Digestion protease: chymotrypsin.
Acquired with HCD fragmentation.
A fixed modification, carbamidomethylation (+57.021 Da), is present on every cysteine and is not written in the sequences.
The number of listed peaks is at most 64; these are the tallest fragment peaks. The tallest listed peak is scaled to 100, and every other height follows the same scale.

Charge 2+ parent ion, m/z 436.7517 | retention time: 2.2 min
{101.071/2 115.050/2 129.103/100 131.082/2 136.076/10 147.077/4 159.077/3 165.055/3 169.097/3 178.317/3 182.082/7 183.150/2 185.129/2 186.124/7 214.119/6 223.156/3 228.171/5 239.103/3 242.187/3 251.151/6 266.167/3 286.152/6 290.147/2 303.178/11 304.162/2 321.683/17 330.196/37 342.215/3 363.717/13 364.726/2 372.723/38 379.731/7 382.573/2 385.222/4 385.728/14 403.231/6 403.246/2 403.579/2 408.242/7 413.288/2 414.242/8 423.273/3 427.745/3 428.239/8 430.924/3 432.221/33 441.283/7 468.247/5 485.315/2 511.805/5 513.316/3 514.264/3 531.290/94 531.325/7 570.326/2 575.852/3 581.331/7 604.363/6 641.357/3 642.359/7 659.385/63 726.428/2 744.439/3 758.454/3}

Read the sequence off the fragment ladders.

Neutral precursor mass: 871.489 Da, from m/z 436.7517 at charge 2+.

y series, C-terminal end first, starting from the mass of water plus a proton (19.018):
y1 147.077: +128.059 = Q
y2 303.178: +156.101 = R
y3 432.221: +129.043 = E
y4 531.290: +99.069 = V
y5 659.385: +128.095 = K
y6 758.454: +99.069 = V
Intact peptide (MH+) less the final y ion: 114.04 = possibly N, or G + G

b-ion ladder, read starting at the N-terminus, from a single proton (1.007):
b ion 115.050: +114.043 = possibly N, or G + G
b ion 214.119: +99.069 = V
b ion 342.215: +128.096 = K
b ion 441.283: +99.068 = V
b ion 570.326: +129.043 = E
b ion 726.428: +156.102 = R
The gap from the last b ion to the whole peptide (MH+, less water) is 128.06, which corresponds to Q

Partial sequence: [gap 114.043]VKVERQ.

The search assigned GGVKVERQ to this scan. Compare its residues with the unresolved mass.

GG weighs 114.043, for the gap of 114.043.
Peptide mass: 871.488 Da (calculated).

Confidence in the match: 99%
Assigned peaks: 147.077 [y1] | 303.178 [y2] | 432.221 [y3] | 531.290 [y4] | 659.385 [y5] | 330.196 [y5 2+] | 758.454 [y6] | 379.731 [y6 2+] | 408.242 [y7 2+] | 115.050 [b2] | 214.119 [b3] | 342.215 [b4] | 441.283 [b5] | 570.326 [b6] | 726.428 [b7] | 363.717 [b7 2+] | 286.152 [y2-NH3] | 514.264 [y4-NH3] | 642.359 [y5-NH3] | 321.683 [y5-NH3 2+] | 423.273 [b5-H2O] | 186.124 [a3] | 413.288 [a5] | 427.745 [prec-H2O 2+] | 428.239 [prec-NH3 2+] | 228.171 [VK internal] | 385.222 [VER internal] | 513.316 [KVER internal] | 101.071 [imm(Q)]